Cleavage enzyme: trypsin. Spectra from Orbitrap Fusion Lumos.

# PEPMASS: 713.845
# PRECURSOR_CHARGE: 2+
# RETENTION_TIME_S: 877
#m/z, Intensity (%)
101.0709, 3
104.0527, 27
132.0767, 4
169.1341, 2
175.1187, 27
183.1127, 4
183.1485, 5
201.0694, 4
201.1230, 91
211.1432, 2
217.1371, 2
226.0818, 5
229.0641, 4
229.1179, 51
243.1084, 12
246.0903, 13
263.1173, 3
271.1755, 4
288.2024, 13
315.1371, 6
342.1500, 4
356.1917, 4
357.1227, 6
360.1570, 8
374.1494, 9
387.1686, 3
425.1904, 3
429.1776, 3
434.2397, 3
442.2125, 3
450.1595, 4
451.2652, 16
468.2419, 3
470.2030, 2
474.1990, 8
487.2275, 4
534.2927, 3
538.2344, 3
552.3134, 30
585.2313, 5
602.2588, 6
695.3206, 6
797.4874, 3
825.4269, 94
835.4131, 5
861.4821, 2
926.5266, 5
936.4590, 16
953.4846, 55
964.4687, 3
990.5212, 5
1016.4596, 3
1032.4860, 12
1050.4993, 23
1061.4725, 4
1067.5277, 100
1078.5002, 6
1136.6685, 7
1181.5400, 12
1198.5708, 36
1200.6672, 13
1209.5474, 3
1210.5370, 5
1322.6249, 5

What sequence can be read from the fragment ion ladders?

Converting the precursor at m/z 713.845 (2+) to neutral mass gives 1425.675 Da.

The y series is read from the C-terminus and starts from water plus a proton (19.018):
y1 175.1187: +156.1009 = R
y2 288.2024: +113.0837 = L/I
y3 451.2652: +163.0628 = Y
y4 552.3134: +101.0482 = T
y6 825.4269: +273.1135 = tentatively C(+57.02) + L/I, or S + W, order unknown
y7 953.4846: +128.0577 = Q
y8 1067.5277: +114.0431 = N
y9 1198.5708: +131.0431 = M
Final y -> MH+: 228.11 = tentatively D + L/I, or E + V, or M + P, order unknown

b-ion series, N-terminus onward, starting at 1.007 (a proton):
b2 229.1179: +228.1106 = tentatively D + L/I, or E + V, or M + P, order unknown
b3 360.1570: +131.0391 = M
b4 474.1990: +114.0420 = N
b5 602.2588: +128.0598 = Q

Partial sequence: {228.1106}MNQ{273.1135}TYLR. Any L could be I.

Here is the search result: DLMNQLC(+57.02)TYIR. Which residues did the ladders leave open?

228.1106: DL, 228.111 by calculation
273.1135: LC(+57.02), 273.115 by calculation
Total: 1425.674 Da calculated, 1425.675 Da from the precursor.

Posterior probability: 0.99
Marked peaks:
101.07,Imm-Q
104.05,Imm-M
175.12,y1
201.12,a2
229.12,b2
243.11,int(NQ)
246.09,int(MN)
271.18,y2-NH3
288.20,y2
342.15,b3-H2O
356.19,int(NQL)
360.16,b3
374.15,int(MNQ)
434.24,y3-NH3
451.27,y3
468.24,y7-H2O 2+
474.20,b4
538.23,int(LC(+57.02)TY)
552.31,y4
585.23,b5-NH3
602.26,b5
695.32,y5-NH3
825.43,y6
936.46,y7-NH3
953.48,y7
1050.50,y8-NH3
1067.53,y8
1181.54,y9-NH3
1198.57,y9